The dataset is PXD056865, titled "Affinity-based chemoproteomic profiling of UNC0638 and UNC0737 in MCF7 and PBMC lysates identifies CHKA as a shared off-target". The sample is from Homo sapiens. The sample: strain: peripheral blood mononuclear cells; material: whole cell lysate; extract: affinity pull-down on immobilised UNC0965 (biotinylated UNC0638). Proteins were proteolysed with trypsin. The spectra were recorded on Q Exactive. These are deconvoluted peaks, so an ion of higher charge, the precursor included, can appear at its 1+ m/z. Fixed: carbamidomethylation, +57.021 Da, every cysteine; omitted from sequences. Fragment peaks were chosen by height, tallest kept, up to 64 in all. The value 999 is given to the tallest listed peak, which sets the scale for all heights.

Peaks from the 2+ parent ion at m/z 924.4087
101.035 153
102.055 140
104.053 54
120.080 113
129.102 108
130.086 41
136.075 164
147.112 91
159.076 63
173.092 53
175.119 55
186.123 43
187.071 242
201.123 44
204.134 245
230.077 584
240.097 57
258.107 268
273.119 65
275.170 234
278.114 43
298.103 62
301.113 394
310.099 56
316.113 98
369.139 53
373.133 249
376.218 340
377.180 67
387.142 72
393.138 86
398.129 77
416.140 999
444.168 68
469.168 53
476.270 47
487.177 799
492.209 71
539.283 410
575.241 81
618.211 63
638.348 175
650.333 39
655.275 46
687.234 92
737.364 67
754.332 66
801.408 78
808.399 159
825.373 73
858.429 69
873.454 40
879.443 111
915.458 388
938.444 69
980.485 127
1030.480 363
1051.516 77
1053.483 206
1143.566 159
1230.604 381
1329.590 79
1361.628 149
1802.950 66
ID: (carb)-GEADAMSLDGGYVYTAGK
Estimated probability: 0.80
Measured neutral mass: 1846.803 Da
Peak labels:
b1: 101.04
imm E: 102.06
imm M: 104.05
y1-H2O: 129.10
y1-NH3: 130.09
imm Y: 136.08
y1: 147.11
AD-CO internal: 159.08
TA internal: 173.09
y2-H2O: 186.12
AD internal: 187.07
SL internal: 201.12
y2: 204.13
b2: 230.08
ADA internal: 258.11
a3: 273.12
y3: 275.17
GGY internal: 278.11
EAD-H2O internal: 298.10
b3: 301.11
EAD internal: 316.11
y4: 376.22
GGYV internal: 377.18
DGGY internal: 393.14
b4-H2O: 398.13
b4: 416.14
b5-H2O: 469.17
b5: 487.18
y5: 539.28
b6: 618.21
y6: 638.35
b7-H2O: 687.23
y7: 801.41
y8: 858.43
y9: 915.46
y10: 1030.48
y11: 1143.57
y12: 1230.60
y13: 1361.63